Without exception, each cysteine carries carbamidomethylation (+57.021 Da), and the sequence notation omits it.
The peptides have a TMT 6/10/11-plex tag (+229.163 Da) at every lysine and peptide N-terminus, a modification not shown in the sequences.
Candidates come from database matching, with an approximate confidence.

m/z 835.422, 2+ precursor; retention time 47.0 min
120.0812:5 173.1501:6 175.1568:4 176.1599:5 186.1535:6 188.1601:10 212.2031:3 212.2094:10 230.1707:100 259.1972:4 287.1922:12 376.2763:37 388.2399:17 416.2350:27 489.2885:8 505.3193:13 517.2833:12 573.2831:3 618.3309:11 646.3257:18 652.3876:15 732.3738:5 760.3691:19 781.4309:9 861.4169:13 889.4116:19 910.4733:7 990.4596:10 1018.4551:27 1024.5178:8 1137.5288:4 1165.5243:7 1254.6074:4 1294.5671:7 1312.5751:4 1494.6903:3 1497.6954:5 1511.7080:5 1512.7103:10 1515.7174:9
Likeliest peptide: GETENEEFEK
Conf.: high
Mods: only the fixed ones; Molecular formula: C66[13C]8H114N14[15N]2O27; Monoisotopic mass: 1668.8248 Da; Share of listed intensity explained: 83%; Cleavages seen: 9 of 9; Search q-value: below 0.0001; Neutral mass: 1668.829 Da
Peak assignments:
120.0812 5 imm F
173.1501 6 ?
175.1568 4 ?
176.1599 5 ?
186.1535 6 ?
188.1601 10 ?
212.2031 3 ?
212.2094 10 ?
230.1707 100 whole tag
259.1972 4 a1
287.1922 12 b1
376.2763 37 y1
388.2399 17 a2
416.2350 27 b2
489.2885 8 a3
505.3193 13 y2
517.2833 12 b3
573.2831 3 ?
618.3309 11 a4
646.3257 18 b4
652.3876 15 y3
732.3738 5 a5
760.3691 19 b5
781.4309 9 y4
861.4169 13 a6
889.4116 19 b6
910.4733 7 y5
990.4596 10 a7
1018.4551 27 b7
1024.5178 8 y6
1137.5288 4 a8
1165.5243 7 b8
1254.6074 4 y8
1294.5671 7 b9
1312.5751 4 ?
1494.6903 3 ?
1497.6954 5 ?
1511.7080 5 ?
1512.7103 10 ?
1515.7174 9 ?

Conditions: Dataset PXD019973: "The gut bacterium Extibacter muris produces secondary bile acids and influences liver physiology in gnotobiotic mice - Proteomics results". The sample originates from Mus musculus. Conditions of this sample: material: liver. Peptides were produced with trypsin as the protease. For these measurements the instrument was Q Exactive HF.